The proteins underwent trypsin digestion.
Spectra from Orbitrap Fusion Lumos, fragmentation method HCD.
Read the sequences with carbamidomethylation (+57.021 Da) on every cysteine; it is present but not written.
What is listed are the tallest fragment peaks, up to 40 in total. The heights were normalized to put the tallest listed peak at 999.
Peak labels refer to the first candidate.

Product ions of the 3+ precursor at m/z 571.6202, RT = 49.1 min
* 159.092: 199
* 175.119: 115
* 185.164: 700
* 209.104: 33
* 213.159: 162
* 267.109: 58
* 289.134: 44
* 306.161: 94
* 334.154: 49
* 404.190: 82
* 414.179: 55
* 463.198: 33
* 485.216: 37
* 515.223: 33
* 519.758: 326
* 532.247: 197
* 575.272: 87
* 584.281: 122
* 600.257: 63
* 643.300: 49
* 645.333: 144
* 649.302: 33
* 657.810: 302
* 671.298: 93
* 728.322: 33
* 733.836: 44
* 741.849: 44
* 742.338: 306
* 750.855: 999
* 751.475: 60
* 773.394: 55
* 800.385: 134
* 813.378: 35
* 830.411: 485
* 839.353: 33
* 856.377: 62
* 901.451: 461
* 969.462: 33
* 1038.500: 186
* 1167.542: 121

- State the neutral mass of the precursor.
  Computed: 1711.839 Da. Method: (m/z − 1.00728) × 3.

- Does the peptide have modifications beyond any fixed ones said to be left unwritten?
  Nope.

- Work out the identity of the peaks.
  175.119: y1 | 404.190: y3 | 532.247: y4 | 645.333: y5 | 773.394: y6 | 830.411: y7 | 901.451: y8 | 1038.500: y9 | 519.758: y9(2+) | 1167.542: y10 | 584.281: y10(2+) | 657.810: y11(2+) | 750.855: y12(2+) | 800.385: y13(2+) | 213.159: b2 | 515.223: y4-NH3 | 813.378: y7-NH3 | 575.272: y10-H2O(2+) | 649.302: y11-NH3(2+) | 741.849: y12-H2O(2+) | 742.338: y12-NH3(2+) | 185.164: a2 | 209.104: internal HA | 267.109: internal EH | 306.161: internal WF-CO | 334.154: internal WF | 414.179: internal FEH | 463.198: internal WFE | 485.216: internal FEHA | 600.257: internal WFEH | 159.092: immonium W

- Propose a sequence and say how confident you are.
  - LVWFEHAGQIQNDR	0.99